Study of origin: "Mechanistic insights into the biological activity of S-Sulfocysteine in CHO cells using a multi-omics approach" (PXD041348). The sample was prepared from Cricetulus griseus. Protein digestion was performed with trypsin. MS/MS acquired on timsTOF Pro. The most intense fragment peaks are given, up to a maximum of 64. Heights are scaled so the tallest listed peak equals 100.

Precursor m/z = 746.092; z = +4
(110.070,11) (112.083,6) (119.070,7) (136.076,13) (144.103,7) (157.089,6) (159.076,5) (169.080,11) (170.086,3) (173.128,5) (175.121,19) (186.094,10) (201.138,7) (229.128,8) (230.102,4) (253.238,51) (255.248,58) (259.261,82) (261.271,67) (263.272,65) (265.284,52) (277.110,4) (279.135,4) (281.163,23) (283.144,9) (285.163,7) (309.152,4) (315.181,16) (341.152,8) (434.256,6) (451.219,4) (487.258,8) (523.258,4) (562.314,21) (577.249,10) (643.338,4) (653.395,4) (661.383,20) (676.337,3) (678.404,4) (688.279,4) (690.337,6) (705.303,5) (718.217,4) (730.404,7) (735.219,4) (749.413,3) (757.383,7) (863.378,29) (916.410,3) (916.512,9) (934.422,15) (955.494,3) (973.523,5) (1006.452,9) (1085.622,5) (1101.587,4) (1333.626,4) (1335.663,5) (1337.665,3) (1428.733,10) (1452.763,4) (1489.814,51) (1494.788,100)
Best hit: (tmtpro)-EQVSPAGQIVNC(cam)DC(cam)NAAGTQGNAC(cam)R 90%
Theoretical neutral mass: 2980.3510 Da
Matched intensity: 16%
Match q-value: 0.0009
Observed mass: 2980.339 Da
Assignments: 863.378 is y8, 562.314 is b2, 661.383 is b3, 175.121 is y1, 934.422 is y9, 577.249 is y5, 916.512 is b6, 730.404 is b4-H2O, 434.256 is b1, 973.523 is b7, 705.303 is y6, 688.279 is y6-NH3, 1101.587 is b8, 916.410 is y9-H2O